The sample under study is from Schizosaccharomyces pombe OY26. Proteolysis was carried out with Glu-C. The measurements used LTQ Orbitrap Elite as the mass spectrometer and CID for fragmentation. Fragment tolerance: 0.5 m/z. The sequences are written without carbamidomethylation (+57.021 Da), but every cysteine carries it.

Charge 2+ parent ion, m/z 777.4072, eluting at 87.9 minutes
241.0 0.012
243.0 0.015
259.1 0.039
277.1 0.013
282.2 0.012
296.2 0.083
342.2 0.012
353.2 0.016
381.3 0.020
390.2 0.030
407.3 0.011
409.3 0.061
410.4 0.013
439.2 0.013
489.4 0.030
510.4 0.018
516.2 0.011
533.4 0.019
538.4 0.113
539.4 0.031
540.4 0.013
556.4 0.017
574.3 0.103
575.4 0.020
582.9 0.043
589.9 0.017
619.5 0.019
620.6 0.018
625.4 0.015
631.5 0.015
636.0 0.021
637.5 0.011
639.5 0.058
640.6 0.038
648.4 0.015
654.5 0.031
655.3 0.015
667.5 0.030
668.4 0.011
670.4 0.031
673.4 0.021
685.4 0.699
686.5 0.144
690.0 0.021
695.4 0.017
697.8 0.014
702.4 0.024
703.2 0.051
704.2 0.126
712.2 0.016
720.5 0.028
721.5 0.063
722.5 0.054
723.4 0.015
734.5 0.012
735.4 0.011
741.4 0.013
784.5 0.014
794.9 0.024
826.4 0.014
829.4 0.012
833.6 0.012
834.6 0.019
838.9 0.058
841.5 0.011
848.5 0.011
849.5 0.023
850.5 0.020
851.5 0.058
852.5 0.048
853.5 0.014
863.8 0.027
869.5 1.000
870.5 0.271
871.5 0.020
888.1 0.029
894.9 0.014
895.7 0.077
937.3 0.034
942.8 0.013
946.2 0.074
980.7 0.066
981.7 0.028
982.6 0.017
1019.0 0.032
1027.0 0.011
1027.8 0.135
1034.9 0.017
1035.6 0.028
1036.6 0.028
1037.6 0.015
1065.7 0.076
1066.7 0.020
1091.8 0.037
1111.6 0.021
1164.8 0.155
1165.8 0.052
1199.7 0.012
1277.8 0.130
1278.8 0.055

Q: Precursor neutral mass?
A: Neutral mass: 1552.800 Da; formula: (m/z − 1.00728) × 2.

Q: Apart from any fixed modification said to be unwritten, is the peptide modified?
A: Modifications to report: none.

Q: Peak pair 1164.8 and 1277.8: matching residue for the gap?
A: The step is 113.0; leucine or isoleucine (L/I) has residue mass 113.1 and matches it.

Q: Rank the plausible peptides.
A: TKNDDPVVPVVIEE
ID confidence: near certain, 99%
Could also be: none in contention

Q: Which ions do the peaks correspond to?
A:
390.2  y3
489.4  y4
574.3  b5
575.4  b5 M+1
654.5  b6-NH3
655.3  b6-NH3 M+1
667.5  y6-H2O
668.4  y6-H2O M+1
685.4  y6
686.5  y6 M+1
704.2  b13++
851.5  b8-H2O
869.5  b8
870.5  b8 M+1
980.7  y9
981.7  y9 M+1
1065.7  b10
1066.7  b10 M+1
1164.8  b11
1165.8  b11 M+1
1277.8  b12
1278.8  b12 M+1

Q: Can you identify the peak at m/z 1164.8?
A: At m/z 1164.8 the ion is b11, which denotes the first 11 residues (TKNDDPVVPVV), charge 1+.

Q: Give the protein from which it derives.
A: 40 kDa peptidyl-prolyl cis-trans isomerase (wis2, Q11004), residues 150 to 163.